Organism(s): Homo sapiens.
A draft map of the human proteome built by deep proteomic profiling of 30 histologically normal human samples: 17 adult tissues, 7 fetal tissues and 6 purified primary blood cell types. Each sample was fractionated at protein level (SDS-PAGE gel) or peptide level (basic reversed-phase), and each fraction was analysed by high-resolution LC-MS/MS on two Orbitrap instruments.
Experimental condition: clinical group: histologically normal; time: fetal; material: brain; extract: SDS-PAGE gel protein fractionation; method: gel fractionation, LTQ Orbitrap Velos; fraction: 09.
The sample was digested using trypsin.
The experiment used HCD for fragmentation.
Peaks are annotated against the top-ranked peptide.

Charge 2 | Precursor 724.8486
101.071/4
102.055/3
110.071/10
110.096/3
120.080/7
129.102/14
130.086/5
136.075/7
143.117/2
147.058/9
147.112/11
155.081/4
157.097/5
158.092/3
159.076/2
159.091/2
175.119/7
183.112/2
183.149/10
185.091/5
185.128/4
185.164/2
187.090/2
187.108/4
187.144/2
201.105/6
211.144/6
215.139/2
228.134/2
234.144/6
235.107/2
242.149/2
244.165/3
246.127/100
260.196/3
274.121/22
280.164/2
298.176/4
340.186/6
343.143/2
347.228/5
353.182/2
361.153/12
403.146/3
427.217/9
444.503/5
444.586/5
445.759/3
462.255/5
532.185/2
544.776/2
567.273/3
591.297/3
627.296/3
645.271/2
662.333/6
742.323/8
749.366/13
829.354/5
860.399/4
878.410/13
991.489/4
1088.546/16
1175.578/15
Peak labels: 147.112 (y1 +K) | 234.144 (y2 +S) | 347.228 (y3 +L) | 462.255 (y4 +D) | 591.297 (y5 +E) | 662.333 (y6 +A) | 749.366 (y7 +S) | 878.410 (y8 +E) | 991.489 (y9 +I) | 1088.546 (y10 +P) | 544.776 (y10++) | 1175.578 (y11 +S) | 274.121 (b2 +(+43.01)-MV) | 361.153 (b3 +S) | 129.102 (y1-H2O) | 130.086 (y1-NH3) | 860.399 (y8-H2O) | 343.143 (b3-H2O) | 147.058 (a1) | 246.127 (a2) | 157.097 (internal SP-CO) | 159.076 (internal SA) | 183.149 (internal PI-CO) | 185.091 (internal SP) | 187.108 (internal VS) | 211.144 (internal PI) | 280.164 (internal SPI-H2O) | 298.176 (internal SPI) | 340.186 (internal PIE) | 403.146 (internal SAED) | 427.217 (internal SPIE) | 627.296 (internal PIESAE) | 102.055 (imm. E)
Rank 1: (+43.01)-MVSPIESAEDLSK - 99%
Modified residues: carbamylation on the N-terminus; Formula: C60H101N15O24S; Calculated mass: 1447.6865 Da; Precursor mass error: -2.6 ppm; Bonds covered: 11 of 12; Protein: Glutamate receptor 2 (GRIA2, P42262); Protein positions: 650-662; Precursor neutral mass: 1447.683 Da